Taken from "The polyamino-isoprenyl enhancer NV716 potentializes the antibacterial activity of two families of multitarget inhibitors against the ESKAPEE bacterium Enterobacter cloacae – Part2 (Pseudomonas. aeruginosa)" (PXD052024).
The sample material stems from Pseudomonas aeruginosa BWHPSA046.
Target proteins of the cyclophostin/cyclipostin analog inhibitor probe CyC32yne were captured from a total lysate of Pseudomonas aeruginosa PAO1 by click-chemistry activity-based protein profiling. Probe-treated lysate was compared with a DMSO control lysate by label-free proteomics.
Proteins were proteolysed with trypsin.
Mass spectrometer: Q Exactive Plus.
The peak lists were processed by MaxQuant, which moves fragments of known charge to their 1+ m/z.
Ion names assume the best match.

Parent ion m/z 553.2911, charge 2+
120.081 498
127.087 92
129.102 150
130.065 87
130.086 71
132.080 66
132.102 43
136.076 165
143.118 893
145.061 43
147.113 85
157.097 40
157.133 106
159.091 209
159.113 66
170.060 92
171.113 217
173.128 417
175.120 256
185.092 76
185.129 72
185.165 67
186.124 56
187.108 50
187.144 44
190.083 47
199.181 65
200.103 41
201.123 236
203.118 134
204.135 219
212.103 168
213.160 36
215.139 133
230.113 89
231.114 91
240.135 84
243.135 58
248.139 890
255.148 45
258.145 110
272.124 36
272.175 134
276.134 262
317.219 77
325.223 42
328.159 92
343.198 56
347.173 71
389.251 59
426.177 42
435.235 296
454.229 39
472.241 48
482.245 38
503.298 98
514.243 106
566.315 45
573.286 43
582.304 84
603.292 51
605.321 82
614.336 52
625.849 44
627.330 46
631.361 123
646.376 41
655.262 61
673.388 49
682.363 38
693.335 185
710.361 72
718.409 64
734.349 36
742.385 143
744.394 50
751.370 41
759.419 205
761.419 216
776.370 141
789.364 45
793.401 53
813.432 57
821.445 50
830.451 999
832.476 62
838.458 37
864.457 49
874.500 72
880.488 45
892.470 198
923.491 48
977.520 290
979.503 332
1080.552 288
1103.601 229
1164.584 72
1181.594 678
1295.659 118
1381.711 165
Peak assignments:
mz,ion
830.451,y7
248.139,a2
120.081,immonium F
977.520,y8
276.134,b2
204.135,y2
159.091,immonium W
759.419,y6
129.102,y1-18
742.385,y6-17
631.361,y5
514.243,int. AQQW
503.298,y4
328.159,int. AQQ
147.113,y1
317.219,y3
130.086,y1-17
347.173,b3
813.432,y7-17
186.124,y2-18
614.336,y5-17
603.292,b5
187.108,y2-17
789.364,b6
Candidates:
* (+57.02)-AFAQQWLGK, 85%
* anything else, 15%
Modified residues: carbamidomethylation on the N-terminus
Error: -3.6 ppm
Matched intensity: 36%
Bonds covered: 8 of 8
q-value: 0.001